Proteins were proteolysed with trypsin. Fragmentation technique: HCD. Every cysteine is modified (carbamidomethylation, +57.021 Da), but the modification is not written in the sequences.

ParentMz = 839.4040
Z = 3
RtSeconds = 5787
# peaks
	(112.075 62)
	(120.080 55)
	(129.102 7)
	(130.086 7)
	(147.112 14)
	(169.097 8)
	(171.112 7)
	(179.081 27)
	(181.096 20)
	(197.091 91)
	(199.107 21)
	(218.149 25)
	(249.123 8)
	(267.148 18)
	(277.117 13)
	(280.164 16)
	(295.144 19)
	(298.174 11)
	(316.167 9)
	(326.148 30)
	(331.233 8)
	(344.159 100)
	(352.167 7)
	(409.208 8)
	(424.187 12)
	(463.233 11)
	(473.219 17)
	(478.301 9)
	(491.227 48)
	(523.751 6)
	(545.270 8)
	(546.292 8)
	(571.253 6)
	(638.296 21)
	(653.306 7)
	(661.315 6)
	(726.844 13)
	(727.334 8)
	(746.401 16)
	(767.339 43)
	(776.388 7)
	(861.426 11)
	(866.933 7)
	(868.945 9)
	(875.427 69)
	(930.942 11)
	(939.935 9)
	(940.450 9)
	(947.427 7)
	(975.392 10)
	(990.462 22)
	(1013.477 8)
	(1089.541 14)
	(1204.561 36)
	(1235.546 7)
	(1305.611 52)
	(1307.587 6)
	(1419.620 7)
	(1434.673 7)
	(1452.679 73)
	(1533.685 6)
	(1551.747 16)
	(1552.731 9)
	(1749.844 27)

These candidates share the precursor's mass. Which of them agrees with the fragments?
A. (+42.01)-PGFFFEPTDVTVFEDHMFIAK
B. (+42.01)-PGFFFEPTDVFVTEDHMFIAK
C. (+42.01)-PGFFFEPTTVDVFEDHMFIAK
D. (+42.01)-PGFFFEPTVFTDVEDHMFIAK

(+42.01)-PGFFFEPTVFTDVEDHMFIAK, choice D. Matched fragment ions of the b and y series: 18 for A, 18 for B, 18 for C and 23 for D.

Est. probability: 0.99
What each peak is: 112.075 a1+, 120.080 imm F, 129.102 y1-H2O+, 130.086 y1-NH3+, 147.112 y1+, 169.097 a2+, 171.112 internal PT-CO, 179.081 b2-H2O+, 181.096 internal PT-H2O, 197.091 b2+, 199.107 internal PT, 218.149 y2+, 249.123 internal FT, 267.148 internal FF-CO, 277.117 internal FE, 280.164 internal PTV-H2O, 295.144 internal FF, 298.174 internal PTV, 316.167 a3+, 326.148 b3-H2O+, 331.233 y3+, 344.159 b3+, 352.167 internal GFF, 424.187 internal FFE, 463.233 a4+, 473.219 b4-H2O+, 478.301 y4+, 491.227 b4+, 545.270 y9++, 546.292 internal PTVFT, 571.253 internal FFFE, 638.296 b5+, 653.306 y11++, 661.315 internal PTVFTD, 726.844 y12++, 746.401 y6+, 767.339 b6+, 861.426 y7+, 875.427 y15++, 930.942 y16-H2O++, 947.427 b8-H2O+, 990.462 y8+, 1013.477 y17++, 1089.541 y9+, 1204.561 y10+, 1305.611 y11+, 1434.673 y12-H2O+, 1452.679 y12+, 1551.747 y13+, 1749.844 y15+